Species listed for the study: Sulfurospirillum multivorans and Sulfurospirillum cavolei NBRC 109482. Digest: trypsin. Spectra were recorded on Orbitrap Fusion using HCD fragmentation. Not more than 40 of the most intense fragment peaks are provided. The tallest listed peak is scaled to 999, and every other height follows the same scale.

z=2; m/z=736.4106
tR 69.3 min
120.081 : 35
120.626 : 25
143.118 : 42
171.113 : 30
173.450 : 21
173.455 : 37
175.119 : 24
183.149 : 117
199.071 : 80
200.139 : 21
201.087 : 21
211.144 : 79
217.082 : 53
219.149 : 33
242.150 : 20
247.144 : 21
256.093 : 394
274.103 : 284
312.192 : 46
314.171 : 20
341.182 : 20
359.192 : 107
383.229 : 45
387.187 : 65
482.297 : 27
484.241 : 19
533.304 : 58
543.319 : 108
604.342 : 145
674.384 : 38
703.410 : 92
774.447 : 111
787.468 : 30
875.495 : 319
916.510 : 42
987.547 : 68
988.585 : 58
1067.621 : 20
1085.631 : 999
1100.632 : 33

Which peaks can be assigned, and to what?
175.119 = y1 +R, 533.304 = y5, 604.342 = y6 +A, 703.410 = y7 +V, 774.447 = y8 +A, 875.495 = y9 +T, 988.585 = y10 +I, 1085.631 = y11 +P, 543.319 = y11^2, 217.082 = b2 +DT, 274.103 = b3 +G, 387.187 = b4 +L, 484.241 = b5 +P, 1067.621 = y11-H2O, 199.071 = b2-H2O, 256.093 = b3-H2O, 359.192 = a4, 143.118 = internal-GL-CO, 171.113 = internal-GL, 183.149 = internal-LP-CO, 211.144 = internal-LP, 242.150 = internal-AVA, 312.192 = internal-PIT, 383.229 = internal-PITA, 482.297 = internal-PITAV

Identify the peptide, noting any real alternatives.
DTGLPITAVASTLGR
Confidence in the match: 0.99
Not ruled out: none found

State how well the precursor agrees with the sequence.
Referenced to the computed m/z of 736.4094, the error is +1.7 ppm.

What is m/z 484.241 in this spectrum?
m/z 484.241 is labelled b5, which refers to the first 5 residues (DTGLP), charge 1+.

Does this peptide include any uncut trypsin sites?
Zero.

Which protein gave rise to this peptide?
Nickel-dependent hydrogenase large subunit (CFH80_07085, A0A2D3W809, Sulfurospirillum cavolei), residues 420 to 434 (not unique: other genes encoding it, 1).